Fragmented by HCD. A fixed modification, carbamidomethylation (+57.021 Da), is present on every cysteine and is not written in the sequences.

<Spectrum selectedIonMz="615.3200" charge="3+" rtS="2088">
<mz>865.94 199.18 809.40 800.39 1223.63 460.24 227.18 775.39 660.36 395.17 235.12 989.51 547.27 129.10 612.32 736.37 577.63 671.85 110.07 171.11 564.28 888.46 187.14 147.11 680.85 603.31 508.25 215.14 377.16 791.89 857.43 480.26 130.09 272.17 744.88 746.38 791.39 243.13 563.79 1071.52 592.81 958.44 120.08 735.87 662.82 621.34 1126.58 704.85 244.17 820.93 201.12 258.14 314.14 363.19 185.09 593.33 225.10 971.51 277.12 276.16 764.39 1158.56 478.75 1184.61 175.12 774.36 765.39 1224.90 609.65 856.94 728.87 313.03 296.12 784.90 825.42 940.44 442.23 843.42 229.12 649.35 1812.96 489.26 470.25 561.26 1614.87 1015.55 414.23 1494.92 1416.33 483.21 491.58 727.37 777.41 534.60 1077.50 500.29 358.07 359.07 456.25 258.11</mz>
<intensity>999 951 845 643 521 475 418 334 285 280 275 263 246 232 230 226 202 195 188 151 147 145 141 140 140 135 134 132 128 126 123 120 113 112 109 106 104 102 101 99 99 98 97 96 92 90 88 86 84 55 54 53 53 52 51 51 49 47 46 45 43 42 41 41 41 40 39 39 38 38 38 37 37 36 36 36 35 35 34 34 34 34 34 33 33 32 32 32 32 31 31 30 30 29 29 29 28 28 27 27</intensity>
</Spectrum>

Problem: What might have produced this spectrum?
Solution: ILEQHPHTLDLSPSEK
Confidence: highly likely, 90%

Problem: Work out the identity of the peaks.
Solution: y15++ = 865.94, a2 = 199.18, y14++ = 809.40, y14-H2O++ = 800.39, y11 = 1223.63, y4 = 460.24, b2 = 227.18, y7 = 775.39, y6 = 660.36, int EQH = 395.17, int HP = 235.12, y9 = 989.51, y5 = 547.27, y1-H2O = 129.10, y11++ = 612.32, y13-NH3++ = 736.37, y15+++ = 577.63, y12-H2O++ = 671.85, immonium H = 110.07, int PHTLD = 564.28, y8 = 888.46, int TL-CO = 187.14, y1 = 147.11, y12++ = 680.85, y11-H2O++ = 603.31, int LEQH = 508.25, int TL = 215.14, int EQH-H2O = 377.16, y15-NH3++ = 857.43, y1-NH3 = 130.09, y13++ = 744.88, int LE = 243.13, y10++ = 563.79, b10++ = 592.81, y13-H2O++ = 735.87, b5 = 621.34, y10 = 1126.58, int LS = 201.12, y2-H2O = 258.14, int PSE = 314.14, y3 = 363.19, int SP = 185.09, y9-H2O = 971.51, y2 = 276.16, b8++ = 478.75, b10 = 1184.61, parent-NH3+++ = 609.65, y15-H2O++ = 856.94, int PSE-H2O = 296.12, b14++ = 784.90, y4-H2O = 442.23, int LD = 229.12, b11++ = 649.35, b8-NH3++ = 470.25, int EQ = 258.11